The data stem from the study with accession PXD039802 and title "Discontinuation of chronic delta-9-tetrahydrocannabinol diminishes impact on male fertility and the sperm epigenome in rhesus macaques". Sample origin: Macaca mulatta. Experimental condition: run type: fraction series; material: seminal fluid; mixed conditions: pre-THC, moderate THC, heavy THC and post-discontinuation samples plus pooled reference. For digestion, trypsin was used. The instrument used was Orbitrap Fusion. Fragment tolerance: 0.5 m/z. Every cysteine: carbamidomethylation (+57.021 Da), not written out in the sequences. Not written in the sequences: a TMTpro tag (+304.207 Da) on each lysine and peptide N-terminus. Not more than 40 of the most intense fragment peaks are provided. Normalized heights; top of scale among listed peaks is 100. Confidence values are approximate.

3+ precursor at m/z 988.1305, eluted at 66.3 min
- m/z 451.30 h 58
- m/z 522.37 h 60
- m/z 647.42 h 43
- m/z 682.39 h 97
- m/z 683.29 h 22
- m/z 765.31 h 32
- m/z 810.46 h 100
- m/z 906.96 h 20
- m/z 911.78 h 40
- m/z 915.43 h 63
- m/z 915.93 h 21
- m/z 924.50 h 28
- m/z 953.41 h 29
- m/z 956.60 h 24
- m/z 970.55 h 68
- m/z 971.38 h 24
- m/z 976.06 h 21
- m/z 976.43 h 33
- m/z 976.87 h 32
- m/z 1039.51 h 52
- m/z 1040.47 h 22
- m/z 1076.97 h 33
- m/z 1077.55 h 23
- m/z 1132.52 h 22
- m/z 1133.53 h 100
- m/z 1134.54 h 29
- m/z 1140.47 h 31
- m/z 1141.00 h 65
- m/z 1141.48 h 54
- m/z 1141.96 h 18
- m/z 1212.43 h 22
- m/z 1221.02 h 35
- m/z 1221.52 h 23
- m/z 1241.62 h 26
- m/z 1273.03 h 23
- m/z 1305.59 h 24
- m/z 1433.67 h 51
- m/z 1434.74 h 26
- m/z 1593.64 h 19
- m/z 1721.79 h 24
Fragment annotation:
- y1, 451.30
- y2, 522.37
- y3, 682.39
- y5, 924.50
- y6, 1039.51
- y7, 1140.47
- y8, 1241.62
- y10(2+), 765.31
- y13(2+), 915.43
- y19(2+), 1273.03
- b4, 647.42
- b6, 970.55
- b7, 1133.53
- b9, 1305.59
- b10, 1433.67
- b11, 1593.64
- b12, 1721.79
- b13(2+), 911.78
- b17(2+), 1141.00
- b18(2+), 1221.02
- b14-18(2+), 953.41
- y4 or b5, 810.46
- y15(2+) or b16(2+), 1076.97
- y3 13C, 683.29
- b6 13C, 971.38
- y6 13C, 1040.47
- b7 13C, 1134.54
- b10 13C, 1434.74
Top hit: LGTAYCYN[+0.9840]GQCQTTDNQCAK
Certainty: probable, 85%
Alternative assignments: LGTAYCYNGQ[+0.9840]CQTTDNQCAK - outside chance, 10%
Too few site-determining ions to place the modification firmly.
Formula: C110[13C]14H194N30[15N]4O43S3; Calculated mass: 2961.3552 Da; Precursor mass error: +4.9 ppm; Bonds covered: 14 of 19; Organism: Macaca mulatta